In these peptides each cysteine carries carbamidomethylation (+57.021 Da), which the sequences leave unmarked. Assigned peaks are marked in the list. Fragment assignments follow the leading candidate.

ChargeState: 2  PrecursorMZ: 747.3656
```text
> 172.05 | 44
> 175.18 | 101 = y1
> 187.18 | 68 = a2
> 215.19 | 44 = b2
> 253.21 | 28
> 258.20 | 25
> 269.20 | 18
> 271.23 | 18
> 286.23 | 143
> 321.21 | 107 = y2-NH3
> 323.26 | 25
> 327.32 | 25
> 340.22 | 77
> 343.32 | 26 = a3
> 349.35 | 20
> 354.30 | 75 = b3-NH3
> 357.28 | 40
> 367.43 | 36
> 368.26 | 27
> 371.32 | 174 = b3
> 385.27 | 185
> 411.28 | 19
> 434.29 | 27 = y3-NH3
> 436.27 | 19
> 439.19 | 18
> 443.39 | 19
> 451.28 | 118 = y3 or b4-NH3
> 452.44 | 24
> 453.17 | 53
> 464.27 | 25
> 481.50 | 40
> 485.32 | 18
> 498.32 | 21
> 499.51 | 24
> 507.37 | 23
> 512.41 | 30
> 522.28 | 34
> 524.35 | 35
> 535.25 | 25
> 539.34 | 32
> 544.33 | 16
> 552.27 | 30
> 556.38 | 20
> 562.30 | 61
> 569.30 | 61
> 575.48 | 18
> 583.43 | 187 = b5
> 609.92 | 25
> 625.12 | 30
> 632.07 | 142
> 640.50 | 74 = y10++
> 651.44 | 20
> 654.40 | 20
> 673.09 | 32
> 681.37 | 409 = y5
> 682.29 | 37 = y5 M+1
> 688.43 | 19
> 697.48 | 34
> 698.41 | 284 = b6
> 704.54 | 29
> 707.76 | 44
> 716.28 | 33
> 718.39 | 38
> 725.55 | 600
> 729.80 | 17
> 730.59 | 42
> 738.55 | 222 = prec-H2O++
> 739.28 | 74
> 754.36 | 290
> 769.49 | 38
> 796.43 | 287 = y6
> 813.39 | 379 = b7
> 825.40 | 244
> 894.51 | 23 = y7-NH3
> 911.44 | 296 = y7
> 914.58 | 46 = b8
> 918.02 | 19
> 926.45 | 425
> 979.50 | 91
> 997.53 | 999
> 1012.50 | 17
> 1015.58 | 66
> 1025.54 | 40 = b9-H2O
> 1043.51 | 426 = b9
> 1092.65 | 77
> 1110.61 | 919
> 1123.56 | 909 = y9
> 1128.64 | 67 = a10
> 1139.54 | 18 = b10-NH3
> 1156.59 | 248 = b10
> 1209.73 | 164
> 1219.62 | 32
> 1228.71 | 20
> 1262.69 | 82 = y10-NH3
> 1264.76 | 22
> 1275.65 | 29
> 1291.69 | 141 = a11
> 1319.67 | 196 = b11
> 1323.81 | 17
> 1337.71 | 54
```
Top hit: TLRPDDDTEIYR [0.99]
PTMs: none | Chemical formula: C63H100N18O24 | Calculated monoisotopic mass: 1492.7158 Da | Intensity explained: 46% | Backbone bonds with an ion: 9 of 11 | Neutral mass: 1492.717 Da

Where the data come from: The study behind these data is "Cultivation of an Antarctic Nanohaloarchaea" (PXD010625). Enzyme used for proteolysis: trypsin. Acquired on Orbitrap Fusion Lumos. Fragment m/z values are accurate only to about 0.5.